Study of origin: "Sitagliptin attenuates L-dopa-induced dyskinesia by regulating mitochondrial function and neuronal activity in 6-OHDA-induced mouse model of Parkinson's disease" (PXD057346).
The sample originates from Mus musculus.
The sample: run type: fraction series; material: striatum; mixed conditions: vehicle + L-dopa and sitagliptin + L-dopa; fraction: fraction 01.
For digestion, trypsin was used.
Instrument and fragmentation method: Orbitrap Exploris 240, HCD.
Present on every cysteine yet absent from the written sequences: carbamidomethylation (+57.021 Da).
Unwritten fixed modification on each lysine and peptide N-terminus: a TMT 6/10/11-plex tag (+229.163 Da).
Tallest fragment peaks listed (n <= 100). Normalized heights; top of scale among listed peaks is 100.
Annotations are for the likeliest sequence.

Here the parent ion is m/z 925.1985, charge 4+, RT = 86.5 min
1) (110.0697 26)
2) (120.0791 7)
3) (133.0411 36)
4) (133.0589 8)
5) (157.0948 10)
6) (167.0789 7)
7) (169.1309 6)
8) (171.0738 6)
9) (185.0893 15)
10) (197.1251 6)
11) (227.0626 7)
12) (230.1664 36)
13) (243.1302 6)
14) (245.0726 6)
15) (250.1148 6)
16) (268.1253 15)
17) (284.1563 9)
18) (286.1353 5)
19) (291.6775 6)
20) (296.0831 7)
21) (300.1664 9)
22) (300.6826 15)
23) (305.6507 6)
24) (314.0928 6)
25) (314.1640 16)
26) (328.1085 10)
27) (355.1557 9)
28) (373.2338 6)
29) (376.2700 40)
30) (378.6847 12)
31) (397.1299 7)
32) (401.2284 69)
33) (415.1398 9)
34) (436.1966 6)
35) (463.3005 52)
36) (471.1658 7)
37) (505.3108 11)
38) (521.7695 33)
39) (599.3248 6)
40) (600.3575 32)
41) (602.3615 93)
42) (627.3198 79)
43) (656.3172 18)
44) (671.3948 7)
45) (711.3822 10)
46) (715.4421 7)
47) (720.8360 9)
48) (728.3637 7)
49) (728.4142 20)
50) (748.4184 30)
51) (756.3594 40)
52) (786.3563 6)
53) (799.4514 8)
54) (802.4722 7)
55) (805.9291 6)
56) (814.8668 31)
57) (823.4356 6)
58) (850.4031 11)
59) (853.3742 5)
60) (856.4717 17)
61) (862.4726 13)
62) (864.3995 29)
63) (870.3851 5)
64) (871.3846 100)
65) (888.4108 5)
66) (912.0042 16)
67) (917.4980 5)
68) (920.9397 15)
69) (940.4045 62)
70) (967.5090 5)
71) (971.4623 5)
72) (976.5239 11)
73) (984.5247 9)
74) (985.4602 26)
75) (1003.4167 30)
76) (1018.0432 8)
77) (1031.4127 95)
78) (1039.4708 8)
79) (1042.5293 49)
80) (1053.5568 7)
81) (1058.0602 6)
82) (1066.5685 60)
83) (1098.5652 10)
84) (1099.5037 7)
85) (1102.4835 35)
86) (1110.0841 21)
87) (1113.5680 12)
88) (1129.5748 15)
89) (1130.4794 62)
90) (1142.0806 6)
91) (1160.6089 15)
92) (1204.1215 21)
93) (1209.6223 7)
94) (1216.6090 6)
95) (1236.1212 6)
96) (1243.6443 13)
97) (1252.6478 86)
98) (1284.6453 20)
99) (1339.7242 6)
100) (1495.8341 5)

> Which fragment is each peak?
376.2700 -> y1 +K; 463.3005 -> y2 +S; 600.3575 -> y3 +H; 300.6826 -> y3²⁺; 671.3948 -> y4 +A; 728.4142 -> y5 +G; 799.4514 -> y6 +A; 856.4717 -> y7 +G; 984.5247 -> y8 +Q; 1113.5680 -> y9 +E; 1339.7242 -> y11 +LI; 1495.8341 -> y12 +R; 748.4184 -> y12²⁺; 805.9291 -> y13²⁺ +D; 862.4726 -> y14²⁺ +L; 912.0042 -> y15²⁺ +V; 976.5239 -> y16²⁺ +E; 1098.5652 -> y18²⁺ +PM(+15.99); 1142.0806 -> y19²⁺ +S; 1236.1212 -> y21²⁺ +ST; 1284.6453 -> y22²⁺ +P; 401.2284 -> b2 +GN; 627.3198 -> b4 +PE; 756.3594 -> b5 +E; 871.3846 -> b6 +D; 1031.4127 -> b7 +C; 1130.4794 -> b8 +V; 291.6775 -> y3-H2O²⁺; 711.3822 -> y5-NH3; 967.5090 -> y8-NH3; 1209.6223 -> y10-NH3; 1066.5685 -> y18-CH4SO²⁺; 1110.0841 -> y19-CH4SO²⁺; 1204.1215 -> y21-CH4SO²⁺; 1252.6478 -> y22-CH4SO²⁺; 853.3742 -> b6-H2O; 373.2338 -> a2; 599.3248 -> a4; 728.3637 -> a5; 1003.4167 -> a7; 1102.4835 -> a8; 920.9397 -> parent-NH3⁴⁺; 157.0948 -> internal PS-CO; 167.0789 -> internal PS-H2O; 169.1309 -> internal VP-CO; 185.0893 -> internal PS; 197.1251 -> internal VP; 227.0626 -> internal ED-H2O; 243.1302 -> internal IE; 245.0726 -> internal ED; 268.1253 -> internal PST-H2O; 284.1563 -> internal VPS; 286.1353 -> internal PST; 471.1658 -> internal PEED; 110.0697 -> imm H; 133.0411 -> imm C(cam); 230.1664 -> intact tag

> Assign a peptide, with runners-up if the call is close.
GNPEEDCVPSTSPM(+15.99)EVLDRLIEQGAGAHSK
Conf.: 0.99